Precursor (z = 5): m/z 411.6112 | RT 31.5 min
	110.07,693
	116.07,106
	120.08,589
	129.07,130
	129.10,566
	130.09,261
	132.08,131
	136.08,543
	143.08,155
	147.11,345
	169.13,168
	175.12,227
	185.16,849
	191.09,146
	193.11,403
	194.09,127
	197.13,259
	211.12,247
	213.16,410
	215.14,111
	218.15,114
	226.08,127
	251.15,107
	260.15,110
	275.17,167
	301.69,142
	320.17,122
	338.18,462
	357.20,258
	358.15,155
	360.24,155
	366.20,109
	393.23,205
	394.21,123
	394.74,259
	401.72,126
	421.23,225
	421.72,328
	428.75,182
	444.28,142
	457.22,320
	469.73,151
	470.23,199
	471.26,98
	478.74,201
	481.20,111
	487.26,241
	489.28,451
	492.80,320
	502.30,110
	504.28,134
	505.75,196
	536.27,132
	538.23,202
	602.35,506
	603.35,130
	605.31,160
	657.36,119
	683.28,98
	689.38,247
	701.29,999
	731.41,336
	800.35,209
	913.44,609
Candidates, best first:
- IVYGHLDDPANQEIERGK	confident, 99%
Modified residues: none
Molecular formula: C89H140N26O30
Theoretical neutral mass: 2053.0229 Da
Precursor error: -1.6 ppm
Bonds covered: 9 of 17
Organism: Mus musculus
Observed mass: 2053.020 Da
Labelled peaks:
  147.11 y1
  360.24 y3
  489.28 y4
  602.35 y5
  301.69 y5++
  731.41 y6
  366.20 y6++
  487.26 y8++
  213.16 b2
  913.44 b8
  457.22 b8++
  505.75 b9++
  129.10 y1-H2O
  130.09 y1-NH3
  471.26 y4-H2O
  357.20 y6-H2O++
  421.23 y7-H2O++
  421.72 y7-NH3++
  478.74 y8-NH3++
  185.16 a2
  251.15 internal-HL
  481.20 internal-HLDD
  110.07 imm(H)
  136.08 imm(Y)

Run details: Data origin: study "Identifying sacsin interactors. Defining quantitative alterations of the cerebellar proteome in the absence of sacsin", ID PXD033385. The study's record names Homo sapiens and Mus musculus. Experimental condition: strain: C57BL/6; material: cerebellum; genotype: wild type; extract: whole tissue lysate (8 M urea); method: Orbitrap Exploris 480. The peptides result from digestion with trypsin. Fragmentation used: HCD.